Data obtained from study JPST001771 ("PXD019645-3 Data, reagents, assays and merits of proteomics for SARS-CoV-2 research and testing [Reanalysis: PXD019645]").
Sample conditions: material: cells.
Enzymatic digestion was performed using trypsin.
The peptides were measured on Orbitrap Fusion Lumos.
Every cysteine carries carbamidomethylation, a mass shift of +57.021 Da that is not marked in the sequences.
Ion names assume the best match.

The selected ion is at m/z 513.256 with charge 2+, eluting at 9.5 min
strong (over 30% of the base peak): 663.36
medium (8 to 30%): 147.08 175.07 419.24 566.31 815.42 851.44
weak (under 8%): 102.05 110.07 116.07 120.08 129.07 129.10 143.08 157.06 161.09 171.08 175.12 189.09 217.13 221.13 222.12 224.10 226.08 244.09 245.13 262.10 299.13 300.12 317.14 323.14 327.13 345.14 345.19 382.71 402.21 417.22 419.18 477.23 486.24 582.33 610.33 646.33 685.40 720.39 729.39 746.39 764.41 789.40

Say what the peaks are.
* 175.12 = y1 +R
* 419.24 = y3 +PF
* 566.31 = y4 +F
* 663.36 = y5 +P
* 764.41 = y6 +T
* 382.71 = y6^2
* 851.44 = y7 +S
* 175.07 = b2 +SS
* 262.10 = b3 +S
* 402.21 = y3-NH3
* 646.33 = y5-NH3
* 746.39 = y6-H2O
* 417.22 = y7-H2O^2
* 157.06 = b2-H2O
* 244.09 = b3-H2O
* 345.14 = b4-H2O
* 147.08 = a2
* 161.09 = int. ST-CO
* 171.08 = int. ST-H2O
* 189.09 = int. ST
* 217.13 = int. PF-CO
* 245.13 = int. PF
* 120.08 = immonium F

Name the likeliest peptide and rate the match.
{"SSSTPFPFR": "99%"}

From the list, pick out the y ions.
y1, y3, y4, y5, y6 and y7.

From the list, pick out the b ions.
b2 and b3.